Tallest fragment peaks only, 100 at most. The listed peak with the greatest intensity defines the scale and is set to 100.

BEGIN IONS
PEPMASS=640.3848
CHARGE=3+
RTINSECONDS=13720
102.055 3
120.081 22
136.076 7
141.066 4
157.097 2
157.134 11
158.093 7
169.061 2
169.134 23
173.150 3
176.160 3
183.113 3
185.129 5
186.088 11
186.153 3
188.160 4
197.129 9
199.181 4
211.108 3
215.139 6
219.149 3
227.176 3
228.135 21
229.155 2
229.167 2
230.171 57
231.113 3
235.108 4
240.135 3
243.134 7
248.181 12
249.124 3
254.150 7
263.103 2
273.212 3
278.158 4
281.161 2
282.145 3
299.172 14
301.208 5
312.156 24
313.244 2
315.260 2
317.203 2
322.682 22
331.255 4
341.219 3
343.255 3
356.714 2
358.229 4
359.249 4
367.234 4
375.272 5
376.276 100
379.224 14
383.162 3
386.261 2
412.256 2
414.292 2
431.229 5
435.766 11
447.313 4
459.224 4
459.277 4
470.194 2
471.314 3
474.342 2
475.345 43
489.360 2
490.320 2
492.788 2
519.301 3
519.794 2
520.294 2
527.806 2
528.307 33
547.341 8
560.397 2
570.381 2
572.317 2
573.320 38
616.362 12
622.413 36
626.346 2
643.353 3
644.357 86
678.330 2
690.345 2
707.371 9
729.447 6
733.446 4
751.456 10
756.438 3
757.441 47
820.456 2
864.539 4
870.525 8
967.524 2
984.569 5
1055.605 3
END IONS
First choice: [TMT6plex]-AGTNALLNALEFVK[TMT6plex]
ID confidence: very high, 99%
Mods: a TMT 6/10/11-plex tag on the N-terminus and a TMT 6/10/11-plex tag on K14
Monoisotopic mass: 1918.1293 Da
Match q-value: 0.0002
Protein: Importin N-terminal domain-containing protein (EMIHUDRAFT_415245, R1D9K0)
Residues: 217-230
Species: Emiliania huxleyi
Order not fixed by the main ion series: none
Annotated peaks: y1 (376.28), b5 (644.36), whole tag (230.17), b6 (757.44), y2 (475.35), b4 (573.32), y3 (622.41), imm F (120.08), internal LN (228.14), internal NAL (299.17), a5 (616.36), internal NA (186.09), internal AL-CO (157.13), y4 (751.46), b7 (870.53), internal LE (243.13), internal NA-CO (158.09), a6 (729.45), internal LE-CO (215.14), b1 (301.21), internal AL (185.13), b8 (984.57), b3 (459.28), y1-NH3 (359.25), internal LL-CO (199.18), y4-H2O (733.45), b2 (358.23), y5 (864.54), internal LLN (341.22), b9 (1055.61), internal LL (227.18), imm E (102.06), a1 (273.21), internal NALL (412.26), b5-H2O (626.35)

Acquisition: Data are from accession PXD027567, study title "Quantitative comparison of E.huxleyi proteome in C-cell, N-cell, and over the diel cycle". Species of origin: Emiliania huxleyi. Protein cleavage by trypsin. The instrument in this experiment was Q Exactive HF; ions were fragmented by HCD.